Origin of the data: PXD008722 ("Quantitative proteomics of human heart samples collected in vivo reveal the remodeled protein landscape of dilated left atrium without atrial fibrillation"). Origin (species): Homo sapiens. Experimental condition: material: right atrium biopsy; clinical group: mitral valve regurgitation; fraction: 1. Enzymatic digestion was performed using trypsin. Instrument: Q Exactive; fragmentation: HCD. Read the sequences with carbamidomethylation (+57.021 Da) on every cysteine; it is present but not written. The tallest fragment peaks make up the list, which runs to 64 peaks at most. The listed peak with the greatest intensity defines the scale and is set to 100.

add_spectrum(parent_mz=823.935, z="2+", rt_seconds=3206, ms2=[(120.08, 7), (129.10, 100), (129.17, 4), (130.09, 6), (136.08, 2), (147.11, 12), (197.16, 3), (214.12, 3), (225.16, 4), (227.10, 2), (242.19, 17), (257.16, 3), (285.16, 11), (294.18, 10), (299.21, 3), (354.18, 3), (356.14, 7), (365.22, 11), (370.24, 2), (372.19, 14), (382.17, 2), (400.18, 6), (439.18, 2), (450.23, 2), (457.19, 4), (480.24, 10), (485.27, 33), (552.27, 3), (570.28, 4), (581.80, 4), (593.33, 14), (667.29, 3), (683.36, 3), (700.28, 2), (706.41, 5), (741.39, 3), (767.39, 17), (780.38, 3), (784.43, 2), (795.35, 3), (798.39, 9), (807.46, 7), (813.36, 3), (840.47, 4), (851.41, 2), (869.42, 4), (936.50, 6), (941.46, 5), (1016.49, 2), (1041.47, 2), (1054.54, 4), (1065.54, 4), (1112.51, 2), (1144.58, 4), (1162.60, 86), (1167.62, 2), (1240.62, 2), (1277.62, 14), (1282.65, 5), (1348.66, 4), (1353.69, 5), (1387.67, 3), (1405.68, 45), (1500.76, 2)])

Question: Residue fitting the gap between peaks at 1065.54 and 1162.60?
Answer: The observed gap, 97.06, agrees with the residue mass of proline (P), 97.05.

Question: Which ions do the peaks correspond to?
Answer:
147.11,y1 +K
294.18,y2 +F
365.22,y3 +A
480.24,y4 +N[Deamidated]
593.33,y5 +L
706.41,y6 +I
807.46,y7 +T
936.50,y8 +E
1065.54,y9 +E
1162.60,y10 +P
581.80,y10²⁺
1277.62,y11 +D
1348.66,y12 +A
1405.68,y13 +G
767.39,y14²⁺ +K
242.19,b2 +LK
299.21,b3 +G
370.24,b4 +A
485.27,b5 +D
941.46,b9
1054.54,b10 +I
1167.62,b11 +L
1282.65,b12 +N[Deamidated]
1353.69,b13 +A
1500.76,b14 +F
129.10,y1-H2O
130.09,y1-NH3
1144.58,y10-H2O
1387.67,y13-H2O
225.16,b2-NH3
227.10,internal PE
257.16,internal KGA
356.14,internal PEE
372.19,internal KGAD
457.19,internal PEET
570.28,internal PEETI
683.36,internal PEETIL
120.08,Imm-F

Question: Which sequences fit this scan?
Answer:
  LKGADPEETILN[Deamidated]AFK 99%

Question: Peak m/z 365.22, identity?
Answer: The ion y3 gives the peak at m/z 365.22; it corresponds to the last 3 residues (AFK), charge 1+.

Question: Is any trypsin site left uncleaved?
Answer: 1, on the C-terminal side of K2.

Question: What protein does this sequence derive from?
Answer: Myosin regulatory light chain 2, ventricular/cardiac muscle isoform (MYL2, P10916), residues 90 to 104.